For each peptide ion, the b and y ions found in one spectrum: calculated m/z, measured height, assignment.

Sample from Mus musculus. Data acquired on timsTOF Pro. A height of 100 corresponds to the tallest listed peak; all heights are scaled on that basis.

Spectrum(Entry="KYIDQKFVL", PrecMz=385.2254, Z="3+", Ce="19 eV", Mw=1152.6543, ms2=[
    (405.250, 45, "b(3)"),
    (462.253, 55, "b(7)(2+)"),
    (506.334, 34, "y(4)"),
    (511.787, 75, "b(8)(2+)"),
    (520.277, 51, "b(4)"),
    (634.392, 32, "y(5)"),
    (648.335, 100, "b(5)"),
    (749.419, 42, "y(6)"),
    (776.430, 30, "b(6)"),
    (923.499, 32, "b(7)")
])

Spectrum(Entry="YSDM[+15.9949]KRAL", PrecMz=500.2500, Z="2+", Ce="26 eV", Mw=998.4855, ms2=[
    (359.240, 26, "y(3)"),
    (366.130, 30, "b(3)"),
    (487.335, 54, "y(4)"),
    (513.165, 19, "b(4)"),
    (634.370, 76, "y(5)"),
    (641.260, 49, "b(5)"),
    (749.397, 67, "y(6)"),
    (836.429, 100, "y(7)")
])

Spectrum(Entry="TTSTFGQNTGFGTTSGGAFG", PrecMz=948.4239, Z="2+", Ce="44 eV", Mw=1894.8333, ms2=[
    (408.188, 47, "y(5)"),
    (495.220, 42, "y(6)"),
    (538.251, 100, "b(5)"),
    (595.272, 87, "b(6)"),
    (697.315, 53, "y(8)"),
    (723.331, 47, "b(7)"),
    (754.337, 40, "y(9)"),
    (837.374, 92, "b(8)"),
    (901.405, 52, "y(10)"),
    (958.427, 27, "y(11)")
])

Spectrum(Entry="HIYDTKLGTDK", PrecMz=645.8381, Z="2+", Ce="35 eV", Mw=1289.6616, ms2=[
    (414.214, 41, "b(3)"),
    (420.209, 58, "y(4)"),
    (529.241, 68, "b(4)"),
    (533.293, 37, "y(5)"),
    (630.288, 29, "b(5)"),
    (661.388, 64, "y(6)"),
    (758.383, 38, "b(6)"),
    (762.436, 69, "y(7)"),
    (871.467, 35, "b(7)"),
    (877.463, 68, "y(8)"),
    (928.489, 28, "b(8)"),
    (1029.536, 7, "b(9)"),
    (1040.526, 100, "y(9)")
])

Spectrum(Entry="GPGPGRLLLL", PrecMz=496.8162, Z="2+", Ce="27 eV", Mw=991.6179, ms2=[
    (309.156, 25, "b(4)"),
    (358.270, 18, "y(3)"),
    (366.177, 20, "b(5)"),
    (522.278, 30, "b(6)"),
    (627.455, 14, "y(5)"),
    (635.362, 58, "b(7)"),
    (684.477, 22, "y(6)"),
    (748.446, 97, "b(8)"),
    (781.529, 60, "y(7)"),
    (838.551, 100, "y(8)"),
    (861.531, 83, "b(9)")
])